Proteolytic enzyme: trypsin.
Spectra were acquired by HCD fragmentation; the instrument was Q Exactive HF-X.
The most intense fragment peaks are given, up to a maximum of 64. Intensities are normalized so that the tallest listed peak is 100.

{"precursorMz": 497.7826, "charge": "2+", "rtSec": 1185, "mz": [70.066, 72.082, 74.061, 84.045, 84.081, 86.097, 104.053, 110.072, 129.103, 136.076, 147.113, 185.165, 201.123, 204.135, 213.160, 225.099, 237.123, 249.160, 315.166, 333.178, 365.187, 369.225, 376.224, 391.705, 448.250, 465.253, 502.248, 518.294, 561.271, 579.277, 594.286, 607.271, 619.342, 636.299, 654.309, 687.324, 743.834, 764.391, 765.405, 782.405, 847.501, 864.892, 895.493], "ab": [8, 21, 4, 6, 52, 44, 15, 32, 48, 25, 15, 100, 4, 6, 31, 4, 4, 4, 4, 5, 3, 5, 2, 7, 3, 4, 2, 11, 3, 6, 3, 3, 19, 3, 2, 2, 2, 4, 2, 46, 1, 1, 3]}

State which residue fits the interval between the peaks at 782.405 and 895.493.
Spacing 113.088 -> leucine or isoleucine (L/I), residue mass 113.084.

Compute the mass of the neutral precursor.
Using (m/z − 1.00728) × 2, the mass is 993.551 Da.

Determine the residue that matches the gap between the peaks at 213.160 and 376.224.
Here the gap is 163.064, a match for tyrosine (Y) with its residue mass of 163.063.

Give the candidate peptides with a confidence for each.
* VIYTGKEGK: confident

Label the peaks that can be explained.
72.082 = immonium V | 74.061 = immonium T | 84.045 = immonium E-18 | 84.081 = immonium K-17 | 86.097 = immonium L/I | 129.103 = y1-18 | 136.076 = immonium Y | 147.113 = y1 | 185.165 = a2 | 204.135 = y2 | 213.160 = b2 | 315.166 = y3-18 | 333.178 = y3 | 376.224 = b3 | 391.705 = y7^2 | 448.250 = y8^2 | 518.294 = y5 | 619.342 = y6 | 764.391 = y7-18 | 782.405 = y7 | 895.493 = y8

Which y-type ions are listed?
y1, y2, y3, y5, y6, y7 and y8.

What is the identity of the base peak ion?
You are looking at a2 at m/z 185.165, which corresponds to the first 2 residues (VI), charge 1+, minus CO.

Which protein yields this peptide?
Methylcytosine dioxygenase TET2 (Tet2, Q4JK59), residues 1093 to 1101; the same sequence is also encoded elsewhere (other genes: 1).